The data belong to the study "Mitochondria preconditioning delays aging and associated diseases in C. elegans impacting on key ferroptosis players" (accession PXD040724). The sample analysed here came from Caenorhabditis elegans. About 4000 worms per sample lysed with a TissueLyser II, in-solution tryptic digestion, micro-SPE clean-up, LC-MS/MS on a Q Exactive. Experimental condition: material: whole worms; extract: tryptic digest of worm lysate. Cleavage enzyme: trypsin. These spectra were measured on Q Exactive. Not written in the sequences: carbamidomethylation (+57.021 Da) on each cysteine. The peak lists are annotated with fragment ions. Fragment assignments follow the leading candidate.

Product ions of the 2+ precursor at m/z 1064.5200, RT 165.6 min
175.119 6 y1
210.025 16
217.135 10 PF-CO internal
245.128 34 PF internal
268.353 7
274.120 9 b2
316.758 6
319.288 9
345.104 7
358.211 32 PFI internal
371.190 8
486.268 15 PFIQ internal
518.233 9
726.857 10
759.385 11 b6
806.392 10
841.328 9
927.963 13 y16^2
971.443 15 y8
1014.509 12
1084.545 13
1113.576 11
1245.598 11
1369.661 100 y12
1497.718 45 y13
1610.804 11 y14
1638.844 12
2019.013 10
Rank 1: ICPFIQPSTLYGMMSQVR
How sure: 0.90
Not ruled out: none
Molecular formula: C94H150N24O26S3; Error: -2.9 ppm; Intensity explained: 65%; Backbone bonds with an ion: 6 of 17; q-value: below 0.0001; Protein: Importin N-terminal domain-containing protein (xpo-1, Q23089); Position in protein: 394-411; Organism: Caenorhabditis elegans; Neutral mass: 2127.025 Da